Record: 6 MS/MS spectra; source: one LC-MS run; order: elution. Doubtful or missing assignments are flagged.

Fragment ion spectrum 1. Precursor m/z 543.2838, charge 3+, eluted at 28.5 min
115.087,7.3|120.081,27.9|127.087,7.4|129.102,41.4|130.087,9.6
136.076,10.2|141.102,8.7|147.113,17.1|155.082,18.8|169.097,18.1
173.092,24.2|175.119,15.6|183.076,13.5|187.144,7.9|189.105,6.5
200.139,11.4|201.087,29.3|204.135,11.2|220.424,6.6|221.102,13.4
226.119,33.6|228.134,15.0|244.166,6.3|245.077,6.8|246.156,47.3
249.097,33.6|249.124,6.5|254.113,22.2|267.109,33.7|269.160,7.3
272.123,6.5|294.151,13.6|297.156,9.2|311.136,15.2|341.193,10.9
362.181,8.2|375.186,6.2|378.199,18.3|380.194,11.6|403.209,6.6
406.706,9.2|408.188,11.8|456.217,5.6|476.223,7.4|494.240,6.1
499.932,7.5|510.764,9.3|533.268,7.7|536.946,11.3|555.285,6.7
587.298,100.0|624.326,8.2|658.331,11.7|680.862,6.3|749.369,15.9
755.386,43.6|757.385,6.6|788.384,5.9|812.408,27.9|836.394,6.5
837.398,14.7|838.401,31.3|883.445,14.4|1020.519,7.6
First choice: no reliable match

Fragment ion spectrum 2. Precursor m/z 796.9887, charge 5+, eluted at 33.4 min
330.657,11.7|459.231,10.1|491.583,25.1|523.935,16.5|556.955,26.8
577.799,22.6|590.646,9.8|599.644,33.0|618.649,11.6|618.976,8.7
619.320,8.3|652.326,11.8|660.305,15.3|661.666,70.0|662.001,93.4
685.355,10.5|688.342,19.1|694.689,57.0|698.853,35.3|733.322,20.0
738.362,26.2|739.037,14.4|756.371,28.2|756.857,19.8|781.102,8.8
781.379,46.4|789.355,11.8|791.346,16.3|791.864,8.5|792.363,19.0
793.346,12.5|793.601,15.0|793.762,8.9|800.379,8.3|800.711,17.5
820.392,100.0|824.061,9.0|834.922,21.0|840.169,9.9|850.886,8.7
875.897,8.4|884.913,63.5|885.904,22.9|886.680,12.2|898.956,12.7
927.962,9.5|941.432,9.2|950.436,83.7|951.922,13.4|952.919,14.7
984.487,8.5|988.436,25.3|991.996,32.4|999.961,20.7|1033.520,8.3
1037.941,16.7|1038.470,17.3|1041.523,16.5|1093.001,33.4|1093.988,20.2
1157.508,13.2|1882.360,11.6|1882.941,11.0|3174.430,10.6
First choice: unidentified

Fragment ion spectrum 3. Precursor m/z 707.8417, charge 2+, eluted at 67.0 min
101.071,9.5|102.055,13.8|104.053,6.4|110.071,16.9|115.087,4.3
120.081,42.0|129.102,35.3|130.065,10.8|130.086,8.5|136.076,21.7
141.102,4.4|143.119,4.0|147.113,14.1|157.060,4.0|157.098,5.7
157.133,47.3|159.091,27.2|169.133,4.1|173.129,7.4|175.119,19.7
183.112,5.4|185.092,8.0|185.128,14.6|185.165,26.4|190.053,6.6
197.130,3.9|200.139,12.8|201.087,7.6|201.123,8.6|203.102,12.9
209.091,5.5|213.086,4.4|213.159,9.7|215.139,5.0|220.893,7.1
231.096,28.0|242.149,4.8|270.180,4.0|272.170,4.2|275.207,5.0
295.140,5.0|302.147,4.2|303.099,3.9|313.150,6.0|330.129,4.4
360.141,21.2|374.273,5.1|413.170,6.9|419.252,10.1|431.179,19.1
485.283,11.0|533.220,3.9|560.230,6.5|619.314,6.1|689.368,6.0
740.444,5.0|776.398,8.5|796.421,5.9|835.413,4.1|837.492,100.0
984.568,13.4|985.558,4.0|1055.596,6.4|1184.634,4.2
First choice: unidentified
Part of the spectrum fits: TEEAFPGGPLGALR [z=2] - y1 at 175.12; b2 at 231.10; b3 at 360.14; b4 at 431.18; y8 at 740.44; y9 at 837.49; y10 at 984.57; y11 at 1055.60; y12 at 1184.63

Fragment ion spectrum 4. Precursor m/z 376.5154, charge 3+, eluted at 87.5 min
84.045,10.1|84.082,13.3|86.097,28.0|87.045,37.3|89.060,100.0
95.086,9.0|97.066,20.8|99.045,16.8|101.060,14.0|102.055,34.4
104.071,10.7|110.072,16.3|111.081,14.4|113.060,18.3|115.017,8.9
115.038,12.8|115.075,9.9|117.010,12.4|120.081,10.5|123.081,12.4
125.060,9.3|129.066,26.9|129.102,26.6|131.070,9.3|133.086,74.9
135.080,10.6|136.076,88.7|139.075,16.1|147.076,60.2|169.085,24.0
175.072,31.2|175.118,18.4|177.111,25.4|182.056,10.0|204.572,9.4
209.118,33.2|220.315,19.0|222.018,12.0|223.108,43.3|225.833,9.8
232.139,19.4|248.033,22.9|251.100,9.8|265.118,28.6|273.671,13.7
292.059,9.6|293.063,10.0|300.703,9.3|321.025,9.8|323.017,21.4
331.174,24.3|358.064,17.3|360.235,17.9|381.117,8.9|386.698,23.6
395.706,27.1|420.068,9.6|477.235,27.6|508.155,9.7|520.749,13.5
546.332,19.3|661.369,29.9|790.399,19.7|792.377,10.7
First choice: unidentified

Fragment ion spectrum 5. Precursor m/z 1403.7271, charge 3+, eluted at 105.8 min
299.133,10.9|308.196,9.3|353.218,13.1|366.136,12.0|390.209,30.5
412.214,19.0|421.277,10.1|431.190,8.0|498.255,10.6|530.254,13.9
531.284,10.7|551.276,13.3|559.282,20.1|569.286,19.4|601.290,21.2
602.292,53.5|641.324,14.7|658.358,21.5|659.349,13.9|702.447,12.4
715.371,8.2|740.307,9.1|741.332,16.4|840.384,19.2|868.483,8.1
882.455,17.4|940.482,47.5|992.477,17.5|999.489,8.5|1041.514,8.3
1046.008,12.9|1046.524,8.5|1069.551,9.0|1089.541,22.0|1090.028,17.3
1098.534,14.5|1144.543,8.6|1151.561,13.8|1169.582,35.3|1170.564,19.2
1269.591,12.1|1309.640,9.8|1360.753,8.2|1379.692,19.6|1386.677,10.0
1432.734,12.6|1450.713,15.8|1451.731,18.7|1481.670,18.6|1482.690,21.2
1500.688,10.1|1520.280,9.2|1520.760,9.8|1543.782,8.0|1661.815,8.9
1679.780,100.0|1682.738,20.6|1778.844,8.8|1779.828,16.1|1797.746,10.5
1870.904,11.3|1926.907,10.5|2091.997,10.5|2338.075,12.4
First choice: no reliable match

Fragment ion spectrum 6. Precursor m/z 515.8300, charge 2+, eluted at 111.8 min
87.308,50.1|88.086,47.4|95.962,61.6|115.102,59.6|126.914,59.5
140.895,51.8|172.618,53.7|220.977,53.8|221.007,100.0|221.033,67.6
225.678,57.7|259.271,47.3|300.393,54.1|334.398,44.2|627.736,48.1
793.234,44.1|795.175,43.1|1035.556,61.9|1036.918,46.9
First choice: no reliable match

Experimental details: Taxonomy: Homo sapiens. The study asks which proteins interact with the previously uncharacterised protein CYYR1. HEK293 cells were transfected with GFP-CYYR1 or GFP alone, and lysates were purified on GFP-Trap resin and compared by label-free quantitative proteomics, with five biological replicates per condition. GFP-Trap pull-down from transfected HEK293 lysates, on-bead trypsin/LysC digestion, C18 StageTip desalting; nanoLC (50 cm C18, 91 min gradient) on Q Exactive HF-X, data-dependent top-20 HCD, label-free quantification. Conditions of this sample: strain: HEK293; material: cell lysate; extract: GFP-Trap affinity pull-down. Proteolysis: trypsin. MS2 spectra: HCD, acquired on Q Exactive HF-X.